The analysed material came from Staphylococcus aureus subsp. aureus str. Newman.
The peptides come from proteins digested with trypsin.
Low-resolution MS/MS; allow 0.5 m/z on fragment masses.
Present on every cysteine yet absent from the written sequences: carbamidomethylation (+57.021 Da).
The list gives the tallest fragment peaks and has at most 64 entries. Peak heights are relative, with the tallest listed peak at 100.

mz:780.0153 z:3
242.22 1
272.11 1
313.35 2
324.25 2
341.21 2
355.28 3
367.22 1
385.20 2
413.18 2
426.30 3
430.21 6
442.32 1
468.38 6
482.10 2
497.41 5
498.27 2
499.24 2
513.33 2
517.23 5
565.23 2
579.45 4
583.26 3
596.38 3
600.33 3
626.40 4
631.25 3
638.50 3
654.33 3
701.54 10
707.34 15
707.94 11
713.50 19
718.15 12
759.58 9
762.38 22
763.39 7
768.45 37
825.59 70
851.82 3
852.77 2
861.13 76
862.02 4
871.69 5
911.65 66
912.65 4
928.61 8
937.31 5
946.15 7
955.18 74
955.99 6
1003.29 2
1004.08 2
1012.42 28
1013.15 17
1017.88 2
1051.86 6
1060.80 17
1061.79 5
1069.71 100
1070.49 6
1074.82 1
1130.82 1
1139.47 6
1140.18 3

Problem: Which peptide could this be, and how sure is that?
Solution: AENDSTASQSEMSEPK[Label:13C(6)15N(2)]PQEEK[Label:13C(6)15N(2)]
Estimated probability: 99%
Also possible: n/a

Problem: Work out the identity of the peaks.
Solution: 430.21 = b4+, 517.23 = b5+, 626.40 = b12++, 638.50 = y5+, 707.34 = y19-H2O+++, 713.50 = y19+++, 718.15 = y12++, 825.59 = y14++, 861.13 = y15++, 911.65 = y16++, 955.18 = y17++, 1012.42 = y18++, 1060.80 = y19-H2O++ or y19-NH3++, 1069.71 = y19++

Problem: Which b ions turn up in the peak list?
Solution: b4, b5 and b12.

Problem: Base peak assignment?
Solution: At m/z 1069.71: y19++, corresponding to the last 19 residues (NDSTASQSEMSEPKPQEEK), charge 2+.